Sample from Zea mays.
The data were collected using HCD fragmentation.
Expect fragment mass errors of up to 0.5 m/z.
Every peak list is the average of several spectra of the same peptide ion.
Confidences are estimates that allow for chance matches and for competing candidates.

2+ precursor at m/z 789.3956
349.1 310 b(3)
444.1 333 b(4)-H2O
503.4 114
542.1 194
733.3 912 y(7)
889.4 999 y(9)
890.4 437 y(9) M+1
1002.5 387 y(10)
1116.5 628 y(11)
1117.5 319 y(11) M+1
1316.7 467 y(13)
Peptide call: NM(ox)SLNLGVGEGEITK (prob. 90%)
Elemental formula: C65H112N18O25S; Intensity explained: 94%; Order not fixed by the main ion series: N1-M2, G7-V8, G9-K15